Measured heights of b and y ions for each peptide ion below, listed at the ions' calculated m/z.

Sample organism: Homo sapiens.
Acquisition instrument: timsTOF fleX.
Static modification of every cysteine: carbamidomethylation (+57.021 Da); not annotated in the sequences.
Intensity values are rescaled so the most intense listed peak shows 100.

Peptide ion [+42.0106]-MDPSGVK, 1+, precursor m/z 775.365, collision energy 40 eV
(303.203, 16) (y3);(473.170, 23) (b4);(487.287, 100) (y5);(530.192, 27) (b5);(602.314, 25) (y6)
(629.260, 64) (b6)

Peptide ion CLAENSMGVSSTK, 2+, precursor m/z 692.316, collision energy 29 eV
(274.122, 57) (b2);(345.159, 63) (b3);(422.225, 56) (y4);(474.202, 62) (b4);(521.293, 43) (y5)
(578.314, 63) (y6);(588.245, 53) (b5);(675.277, 100) (b6);(709.355, 49) (y7);(806.317, 34) (b7)
(910.430, 60) (y9);(1039.472, 65) (y10);(1110.510, 60) (y11)

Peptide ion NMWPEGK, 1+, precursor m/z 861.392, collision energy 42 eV
(333.177, 44) (y3);(430.230, 100) (y4);(432.170, 32) (b3);(529.223, 36) (b4);(616.309, 54) (y5)
(658.265, 22) (b5)

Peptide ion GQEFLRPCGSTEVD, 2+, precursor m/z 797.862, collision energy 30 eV
(233.113, 37) (y2);(315.130, 43) (b3);(462.198, 83) (b4);(463.203, 67) (y4);(550.235, 19) (y5)
(575.282, 54) (b5);(607.257, 47) (y6);(731.383, 85) (b6);(767.288, 63) (y7);(864.340, 100) (y8)
(988.467, 54) (b8);(1020.441, 38) (y9);(1045.488, 67) (b9);(1132.520, 37) (b10);(1133.526, 27) (y10)
(1233.568, 20) (b11);(1280.594, 30) (y11);(1362.611, 46) (b12);(1409.637, 38) (y12)